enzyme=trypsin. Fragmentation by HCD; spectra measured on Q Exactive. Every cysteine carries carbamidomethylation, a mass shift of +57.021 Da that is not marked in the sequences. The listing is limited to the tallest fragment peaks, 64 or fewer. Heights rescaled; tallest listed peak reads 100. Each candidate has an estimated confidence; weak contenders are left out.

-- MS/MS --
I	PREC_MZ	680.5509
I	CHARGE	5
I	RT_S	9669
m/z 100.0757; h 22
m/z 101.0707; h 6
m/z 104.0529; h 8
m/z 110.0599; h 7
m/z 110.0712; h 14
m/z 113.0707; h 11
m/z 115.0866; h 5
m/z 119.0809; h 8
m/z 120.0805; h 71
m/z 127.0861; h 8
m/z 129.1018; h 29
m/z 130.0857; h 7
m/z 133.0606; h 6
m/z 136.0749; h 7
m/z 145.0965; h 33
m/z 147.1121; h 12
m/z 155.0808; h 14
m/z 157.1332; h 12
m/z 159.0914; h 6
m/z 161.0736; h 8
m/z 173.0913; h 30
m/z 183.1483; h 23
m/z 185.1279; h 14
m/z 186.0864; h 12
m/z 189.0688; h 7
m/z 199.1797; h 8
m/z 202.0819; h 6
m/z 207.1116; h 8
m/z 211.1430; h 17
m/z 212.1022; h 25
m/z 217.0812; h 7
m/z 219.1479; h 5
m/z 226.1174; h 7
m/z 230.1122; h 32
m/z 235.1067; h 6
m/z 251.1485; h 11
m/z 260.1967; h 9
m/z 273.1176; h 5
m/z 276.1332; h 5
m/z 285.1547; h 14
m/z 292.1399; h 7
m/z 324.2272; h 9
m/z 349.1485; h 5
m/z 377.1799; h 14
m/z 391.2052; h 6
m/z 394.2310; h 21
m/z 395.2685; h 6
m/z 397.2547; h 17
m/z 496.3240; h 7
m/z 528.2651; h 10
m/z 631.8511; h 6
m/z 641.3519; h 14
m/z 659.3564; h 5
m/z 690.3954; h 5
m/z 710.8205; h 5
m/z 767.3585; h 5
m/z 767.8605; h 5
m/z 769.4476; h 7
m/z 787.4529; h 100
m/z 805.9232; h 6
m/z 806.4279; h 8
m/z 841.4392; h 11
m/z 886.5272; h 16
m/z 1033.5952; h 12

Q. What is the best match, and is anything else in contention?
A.
1. ATGMTDEDFNKPIIAIANSFTQFVPGHVHLK - 99%

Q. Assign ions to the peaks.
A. 101.0707 (Imm-Q) | 104.0529 (Imm-M) | 110.0712 (Imm-H) | 120.0805 (Imm-F) | 129.1018 (y_1-H2O) | 130.0857 (y_1-NH3) | 145.0965 (a_2) | 147.1121 (y_1) | 155.0808 (b_2-H2O) | 157.1332 (IA-CO internal) | 161.0736 (GM-CO internal) | 173.0913 (b_2) | 183.1483 (PI-CO internal) | 185.1279 (IA internal) | 186.0864 (AN internal) | 189.0688 (GM internal) | 202.0819 (NS internal) | 207.1116 (SF-CO internal) | 211.1430 (PI internal) | 212.1022 (b_3-H2O) | 217.0812 (TD internal) | 230.1122 (b_3) | 235.1067 (SF internal) | 251.1485 (HL internal) | 260.1967 (y_2) | 273.1176 (ANS internal) | 276.1332 (QF internal) | 292.1399 (PGH internal) | 324.2272 (PII internal) | 349.1485 (NSF internal) | 377.1799 (FTQ internal) | 391.2052 (VPGH internal) | 394.2310 (y_7++) | 397.2547 (y_3) | 496.3240 (y_4) | 528.2651 (PGHVH internal) | 631.8511 (y_11++) | 641.3519 (PGHVHL internal) | 690.3954 (y_6) | 710.8205 (b_13++) | 767.3585 (b_14++) | 767.8605 (b_14++ isotope) | 787.4529 (y_7) | 805.9232 (y_14++) | 806.4279 (y_14++ isotope) | 841.4392 (y_15++) | 886.5272 (y_8) | 1033.5952 (y_9)

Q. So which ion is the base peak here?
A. The ion observed at m/z 787.4529 is y_7. It represents the last 7 residues (PGHVHLK), charge 1+.

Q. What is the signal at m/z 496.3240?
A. Ion y_4 is the peak at m/z 496.3240: the last 4 residues (VHLK), charge 1+.

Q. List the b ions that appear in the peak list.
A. b2, b3, b13 and b14.